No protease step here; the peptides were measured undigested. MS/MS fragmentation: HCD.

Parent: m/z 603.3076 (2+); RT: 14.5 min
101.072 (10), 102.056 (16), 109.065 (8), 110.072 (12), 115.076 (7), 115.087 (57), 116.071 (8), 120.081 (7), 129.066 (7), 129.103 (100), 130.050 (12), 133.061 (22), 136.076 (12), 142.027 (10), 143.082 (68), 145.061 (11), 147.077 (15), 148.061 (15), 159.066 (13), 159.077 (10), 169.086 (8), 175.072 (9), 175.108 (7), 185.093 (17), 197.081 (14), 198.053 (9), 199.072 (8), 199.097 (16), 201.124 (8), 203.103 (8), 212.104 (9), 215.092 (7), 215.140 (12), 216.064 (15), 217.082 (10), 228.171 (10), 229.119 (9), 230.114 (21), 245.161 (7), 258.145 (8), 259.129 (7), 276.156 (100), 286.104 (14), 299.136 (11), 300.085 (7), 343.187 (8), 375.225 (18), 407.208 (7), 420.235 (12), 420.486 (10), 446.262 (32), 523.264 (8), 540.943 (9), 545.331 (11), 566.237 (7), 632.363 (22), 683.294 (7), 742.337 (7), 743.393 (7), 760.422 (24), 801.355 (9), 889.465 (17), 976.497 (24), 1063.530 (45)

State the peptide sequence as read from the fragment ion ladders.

The precursor's neutral mass is 1204.601 Da, given m/z 603.3076 and charge 2+.

y ladder (C-terminus first), start = water + proton (19.018):
y1 148.061: +129.043 = E
y2 276.156: +128.095 = K
y3 375.225: +99.069 = V
y4 446.262: +71.037 = A
y5 545.331: +99.069 = V
y6 632.363: +87.032 = S
y7 760.422: +128.059 = Q
y8 889.465: +129.043 = E
y9 976.497: +87.032 = S
y10 1063.530: +87.033 = S
MH+ - last y ion: 142.08 = possibly A + A

Reading from the N-terminal end, the b series starts at a proton (1.007):
b2 143.082: +142.075 = possibly A + A
b3 230.114: +87.032 = S

So far the sequence reads <gap 142.075>SSEQSVAVKE, with masses in place of the unread parts.

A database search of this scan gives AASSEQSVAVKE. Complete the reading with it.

142.075: AA, 142.074 by calculation
The whole peptide comes to 1204.594 Da, against 1204.601 measured.

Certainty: 99%
Annotated peaks: 148.061 is y1 +E | 276.156 is y2 +K | 375.225 is y3 +V | 446.262 is y4 +A | 545.331 is y5 +V | 632.363 is y6 +S | 760.422 is y7 +Q | 889.465 is y8 +E | 976.497 is y9 +S | 1063.530 is y10 +S | 143.082 is b2 +AA | 230.114 is b3 +S | 130.050 is y1-18 | 258.145 is y2-18 | 259.129 is y2-17 | 743.393 is y7-17 | 523.264 is y10-18^2 | 212.104 is b3-18 | 299.136 is b4-18 | 742.337 is b8-18 | 115.087 is a2 | 147.077 is internal SS-28 | 159.077 is internal AS | 175.072 is internal SS | 199.072 is internal SE-18 | 217.082 is internal SE | 228.171 is internal VK | 101.072 is Q immonium | 102.056 is E immonium